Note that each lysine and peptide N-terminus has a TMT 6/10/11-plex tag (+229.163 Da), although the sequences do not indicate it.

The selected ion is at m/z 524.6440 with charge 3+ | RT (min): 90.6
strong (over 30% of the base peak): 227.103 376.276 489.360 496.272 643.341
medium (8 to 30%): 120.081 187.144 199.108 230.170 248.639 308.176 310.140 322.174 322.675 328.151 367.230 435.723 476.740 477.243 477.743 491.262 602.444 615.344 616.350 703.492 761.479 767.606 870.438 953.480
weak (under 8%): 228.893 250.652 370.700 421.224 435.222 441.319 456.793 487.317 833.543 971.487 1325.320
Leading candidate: HEFPETLIK (0.99)
PTMs: only the fixed ones; Calculated mass: 1570.9125 Da; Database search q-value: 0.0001; Neutral mass: 1570.910 Da; Stretches of unproven order: none
Matched peaks:
- y1+ +K, 376.276
- y2+ +I, 489.360
- y3+ +L, 602.444
- y4+ +T, 703.492
- b1+ +H, 367.230
- b2+ +E, 496.272
- b2++, 248.639
- b3+ +F, 643.341
- b3++, 322.174
- b4++ +P, 370.700
- b5++ +E, 435.222
- b6-H2O++, 476.740
- a3+, 615.344
- int. PE-CO, 199.108
- int. PE, 227.103
- int. PET-H2O, 310.140
- int. PET, 328.151
- Imm-F, 120.081
- cleaved tag, 230.170

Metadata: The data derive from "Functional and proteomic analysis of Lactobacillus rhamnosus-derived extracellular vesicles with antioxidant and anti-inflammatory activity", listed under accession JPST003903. The sample was taken from Lacticaseibacillus rhamnosus. Sample conditions: strain: BS-Pro-8 (KCTC 15876BP); material: bacterial vesicles (extracellular vesicles and cell-derived vesicles, pooled); method: TMT 6-plex, nano-LC C18, Orbitrap Exploris 480; tmt channels: extracellular vesicles and cell-derived vesicles. The protein sample was treated with trypsin for digestion. Fragment ions were generated by HCD.